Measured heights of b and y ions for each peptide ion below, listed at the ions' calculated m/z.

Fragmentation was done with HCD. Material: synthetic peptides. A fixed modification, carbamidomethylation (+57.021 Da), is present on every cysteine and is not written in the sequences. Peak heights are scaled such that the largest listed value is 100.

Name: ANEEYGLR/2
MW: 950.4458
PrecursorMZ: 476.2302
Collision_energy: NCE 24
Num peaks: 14
175.119 12 y1
186.087 57 b2
254.648 2 y4++
288.203 4 y2
315.130 17 b3
345.224 56 y3
383.690 3 y6++
440.712 16 y7++
444.173 7 b4
508.288 100 y4
607.236 1 b5
637.330 48 y5
766.373 72 y6
880.416 4 y7

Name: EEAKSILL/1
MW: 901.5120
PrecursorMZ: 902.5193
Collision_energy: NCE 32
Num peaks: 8
259.092 45 b2
330.130 30 b3
458.225 33 b4
545.257 100 b5
573.397 35 y5
644.434 19 y6
658.341 81 b6
771.425 30 b7

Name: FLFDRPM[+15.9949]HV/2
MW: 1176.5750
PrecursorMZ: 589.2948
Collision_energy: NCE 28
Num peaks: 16
118.086 3 y1
255.145 16 y2
261.160 38 b2
328.171 6 y5++
459.219 24 y7++
499.233 10 y4
515.761 22 y8++
523.255 4 b4
530.755 32 b8++
655.334 12 y5
679.356 6 b5
770.361 19 y6
917.430 100 y7
923.444 29 b7
1030.514 12 y8
1060.503 7 b8

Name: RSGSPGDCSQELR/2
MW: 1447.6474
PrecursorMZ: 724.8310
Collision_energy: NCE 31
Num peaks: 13
175.119 50 y1
288.203 72 y2
388.194 14 b4
581.233 13 b11++
657.295 98 b7
792.367 100 y6
817.326 6 b8
1032.416 7 b10
1061.468 10 y9
1161.459 58 b11
1205.521 10 y11
1274.543 18 b12
1292.554 17 y12

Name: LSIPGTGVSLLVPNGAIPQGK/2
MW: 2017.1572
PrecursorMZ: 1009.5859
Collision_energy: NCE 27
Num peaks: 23
201.123 2 b2
204.134 5 y2
429.246 78 y4
542.330 5 y5
670.388 3 y7
725.419 14 b8
812.451 1 b9
852.986 100 y18++
881.484 78 y9
909.528 9 y19++
925.535 2 b10
980.552 22 y10
1038.619 1 b11
1093.636 14 y11
1137.688 3 b12
1206.720 5 y12
1293.753 15 y13
1392.821 2 y14
1449.842 6 y15
1550.890 1 y16
1589.926 2 b17
1607.911 1 y17
1704.964 6 y18

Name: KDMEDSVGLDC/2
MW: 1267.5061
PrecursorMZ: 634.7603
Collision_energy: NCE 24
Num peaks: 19
179.048 72 y1
244.129 2 b2
294.075 100 y2
375.170 3 b3
407.159 6 y3
431.684 2 b8++
464.181 26 y4
488.226 2 b9++
504.212 6 b4
545.740 3 b10++
563.249 5 y5
619.239 9 b5
650.281 4 y6
706.271 6 b6
765.308 2 y7
805.340 40 b7
862.361 15 b8
975.445 53 b9
1090.472 43 b10

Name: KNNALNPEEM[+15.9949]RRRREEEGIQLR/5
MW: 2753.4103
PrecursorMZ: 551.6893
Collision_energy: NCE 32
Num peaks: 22
175.119 62 y1
243.145 15 b2
288.203 8 y2
357.188 15 b3
416.262 15 y3
428.225 54 b4
429.237 15 y10+++
481.271 15 y11+++
541.309 46 b5
565.302 15 y9++
582.316 15 y13+++
586.367 23 y5
625.331 38 y14+++
643.352 15 y10++
655.352 15 b6
668.345 15 y15+++
700.696 100 y16+++
715.410 15 y6
738.710 46 y17+++
742.698 8 b18+++
776.405 38 y18+++
800.084 31 y19+++

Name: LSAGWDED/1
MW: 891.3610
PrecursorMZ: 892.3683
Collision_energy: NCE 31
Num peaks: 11
201.123 47 b2
263.087 65 y2
329.182 94 b4
378.114 74 y3
515.261 100 b5
564.194 56 y4
621.215 21 y5
630.288 82 b6
692.252 53 y6
759.331 32 b7
779.284 26 y7

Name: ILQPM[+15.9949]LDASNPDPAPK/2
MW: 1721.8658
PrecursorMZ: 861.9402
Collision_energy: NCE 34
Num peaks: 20
147.113 7 y1
227.175 21 b2
244.166 72 y2
315.203 5 y3
355.234 8 b3
412.255 100 y4
527.282 3 y5
624.335 28 y6
636.300 2 y12++
684.827 20 y13++
738.378 9 y7
825.410 14 y8
896.447 22 y9
1011.474 23 y10
1099.545 2 b10
1124.558 24 y11
1196.598 1 b11
1271.594 5 y12
1368.646 23 y13
1479.715 1 b14